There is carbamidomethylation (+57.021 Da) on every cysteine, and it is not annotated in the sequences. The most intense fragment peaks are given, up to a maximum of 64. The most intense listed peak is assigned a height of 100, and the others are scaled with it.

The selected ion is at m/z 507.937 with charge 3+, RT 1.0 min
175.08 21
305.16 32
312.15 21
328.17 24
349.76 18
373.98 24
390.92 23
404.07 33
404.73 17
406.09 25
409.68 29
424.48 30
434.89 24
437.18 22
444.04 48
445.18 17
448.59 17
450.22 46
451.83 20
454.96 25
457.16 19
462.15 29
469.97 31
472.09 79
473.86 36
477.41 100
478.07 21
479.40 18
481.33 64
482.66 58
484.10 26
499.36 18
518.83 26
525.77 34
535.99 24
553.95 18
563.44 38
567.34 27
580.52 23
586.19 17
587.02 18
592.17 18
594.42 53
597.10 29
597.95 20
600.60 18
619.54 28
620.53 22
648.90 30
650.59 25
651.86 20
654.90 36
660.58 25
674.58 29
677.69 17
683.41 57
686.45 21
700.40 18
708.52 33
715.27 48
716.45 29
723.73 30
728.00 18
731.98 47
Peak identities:
- y1 +R, 175.08
- y3 +HC, 472.09
- y11++, 654.90
- y12++ +G, 683.41
- b8++, 404.07
- b10++ +PF, 525.77
- b11++ +H, 594.42
- b12++ +C, 674.58
- b12+++, 450.22
- y11+++ or y6++, 437.18
Top hit: RGPGKGPRPFHCR, firm, 99%
Modified residues: only the fixed ones | Intensity explained: 21% | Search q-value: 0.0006 | Protein match: Histidine-rich glycoprotein (HRG, P04196) | Position in protein: 441-453 | Order not fixed by the main ion series: P3-R8, P9-F10

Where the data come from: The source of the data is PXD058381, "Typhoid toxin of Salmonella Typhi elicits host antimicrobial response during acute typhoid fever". The sample analysed here came from Homo sapiens. Sample conditions: material: blood plasma, immunodepleted of 14 abundant proteins. Proteolysis: trypsin. How were the spectra acquired? On LTQ Orbitrap Elite, using CID. Expect fragment mass errors of up to 0.5 m/z.